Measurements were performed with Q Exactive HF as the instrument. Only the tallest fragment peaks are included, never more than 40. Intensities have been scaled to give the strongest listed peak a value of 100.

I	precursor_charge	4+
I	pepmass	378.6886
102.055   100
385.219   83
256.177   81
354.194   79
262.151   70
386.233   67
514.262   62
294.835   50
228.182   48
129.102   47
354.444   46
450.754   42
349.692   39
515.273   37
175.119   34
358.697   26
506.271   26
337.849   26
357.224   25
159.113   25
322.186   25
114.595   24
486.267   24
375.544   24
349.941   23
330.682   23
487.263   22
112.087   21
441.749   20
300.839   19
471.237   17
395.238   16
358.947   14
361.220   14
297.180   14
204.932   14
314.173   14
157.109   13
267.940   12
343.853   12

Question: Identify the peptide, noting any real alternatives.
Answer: RVEEEKRGS[+79.9663]VSR, probability 0.95

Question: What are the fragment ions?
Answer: 175.12 = y1 | 262.15 = y2 | 361.22 = y3 | 256.18 = b2 | 385.22 = b3 | 514.26 = b4 | 157.11 = y1-H2O | 487.26 = y5-H3PO4 | 322.19 = y6-H3PO4++ | 386.23 = y7-H3PO4++ | 450.75 = y8-H3PO4++ | 515.27 = y9-H3PO4++ | 228.18 = a2 | 357.22 = a3 | 486.27 = a4 | 354.19 = precursor-H3PO4++++ | 102.06 = E immonium | 112.09 = R-NH3 immonium | 354.44 = precursor-H3PO4++++ isotope